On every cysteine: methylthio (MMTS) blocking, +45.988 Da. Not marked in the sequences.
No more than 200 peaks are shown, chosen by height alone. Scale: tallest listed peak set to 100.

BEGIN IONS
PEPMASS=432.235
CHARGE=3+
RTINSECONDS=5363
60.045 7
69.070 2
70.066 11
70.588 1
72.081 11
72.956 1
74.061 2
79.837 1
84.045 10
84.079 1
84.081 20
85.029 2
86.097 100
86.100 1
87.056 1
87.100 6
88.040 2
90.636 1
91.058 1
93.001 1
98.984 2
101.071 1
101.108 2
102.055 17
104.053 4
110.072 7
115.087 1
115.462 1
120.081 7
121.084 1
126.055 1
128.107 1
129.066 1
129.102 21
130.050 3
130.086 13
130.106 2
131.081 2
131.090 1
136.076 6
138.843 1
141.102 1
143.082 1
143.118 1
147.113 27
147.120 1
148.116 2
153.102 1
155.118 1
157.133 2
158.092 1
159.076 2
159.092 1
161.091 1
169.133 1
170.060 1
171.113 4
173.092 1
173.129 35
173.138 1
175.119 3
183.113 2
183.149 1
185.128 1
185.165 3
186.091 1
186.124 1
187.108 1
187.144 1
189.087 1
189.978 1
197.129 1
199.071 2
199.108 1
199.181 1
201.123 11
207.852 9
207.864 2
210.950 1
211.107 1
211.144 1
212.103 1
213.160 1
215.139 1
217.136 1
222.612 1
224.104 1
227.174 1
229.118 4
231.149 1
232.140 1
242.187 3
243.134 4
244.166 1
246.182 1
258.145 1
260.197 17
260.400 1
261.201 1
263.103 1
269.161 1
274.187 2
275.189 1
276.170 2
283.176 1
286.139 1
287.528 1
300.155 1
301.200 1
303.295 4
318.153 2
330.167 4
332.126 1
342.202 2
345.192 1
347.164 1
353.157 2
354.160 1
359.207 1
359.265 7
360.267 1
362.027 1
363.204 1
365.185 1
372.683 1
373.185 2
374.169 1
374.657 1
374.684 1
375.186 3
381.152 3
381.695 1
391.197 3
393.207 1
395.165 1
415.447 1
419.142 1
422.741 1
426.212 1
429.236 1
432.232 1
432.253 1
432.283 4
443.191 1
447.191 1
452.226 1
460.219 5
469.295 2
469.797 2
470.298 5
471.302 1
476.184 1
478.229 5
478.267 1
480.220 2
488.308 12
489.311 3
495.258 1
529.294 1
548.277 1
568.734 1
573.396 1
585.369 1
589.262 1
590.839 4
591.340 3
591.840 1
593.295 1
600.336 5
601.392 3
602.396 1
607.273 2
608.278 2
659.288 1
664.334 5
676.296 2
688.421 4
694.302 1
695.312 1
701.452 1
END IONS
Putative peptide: KFDSESLEVLK - 0.99
Elemental formula: C58H95N13O20 | Monoisotopic mass: 1293.6816 Da | Explained intensity: 71% | Backbone bonds with an ion: 9 of 10 | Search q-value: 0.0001 | From protein: Probable ATP-dependent RNA helicase DDX52 (Ddx52, Q8K301) | Location: 34-44
Fragment assignments: 147.113 [y(1)]; 74.061 [y(1)^2]; 260.197 [y(2)]; 359.265 [y(3)]; 488.308 [y(4)]; 601.392 [y(5)]; 301.200 [y(5)^2]; 688.421 [y(6)]; 276.170 [b(2)]; 391.197 [b(3)]; 478.229 [b(4)]; 607.273 [b(5)]; 694.302 [b(6)]; 129.102 [y(1)-H2O]; 130.086 [y(1)-NH3]; 242.187 [y(2)-H2O]; 470.298 [y(4)-H2O]; 373.185 [b(3)-H2O]; 374.169 [b(3)-NH3]; 460.219 [b(4)-H2O]; 589.262 [b(5)-H2O]; 676.296 [b(6)-H2O]; 101.108 [a(1)]; 363.204 [a(3)]; 432.232 [parent^3]; 173.129 [internal-SL-CO]; 183.113 [internal-SL-H2O]; 185.165 [internal-VL-CO]; 201.123 [internal-SL]; 211.107 [internal-EV-H2O]; 213.160 [internal-VL]; 215.139 [internal-LE-CO]; 229.118 [internal-EV]; 243.134 [internal-LE]; 263.103 [internal-FD]; 330.167 [internal-ESL]; 342.202 [internal-LEV]; 419.142 [internal-DSES]; 429.236 [internal-SLEV]; 60.045 [imm. S]; 72.081 [imm. V]; 84.045 [imm. E-H2O]; 84.081 [imm. K-NH3]; 86.097 [imm. L/I]; 88.040 [imm. D]; 102.055 [imm. E]; 120.081 [imm. F]; 87.100 [imm. L/I iso1]; 121.084 [imm. F iso1]; 130.106 [y(1)-H2O iso1]; 131.090 [y(1)-NH3 iso1]; 148.116 [y(1) iso1]; 261.201 [y(2) iso1]; 360.267 [y(3) iso1]; 471.302 [y(4)-H2O iso1]; 489.311 [y(4) iso1]; 602.396 [y(5) iso1]

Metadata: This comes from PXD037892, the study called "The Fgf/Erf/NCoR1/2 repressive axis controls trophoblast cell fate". The analysed material came from Mus musculus. Sample details: strain: TSGFP trophoblast stem cell line; material: trophoblast stem cells; genotype: Tbl1x-3xFlag overexpression; treatment: PD0325901; dose: 3 µM; extract: anti-FLAG co-immunoprecipitation of nuclear extract, on-bead digest; method: Q Exactive HF. The protease here was trypsin. The data were collected using HCD fragmentation.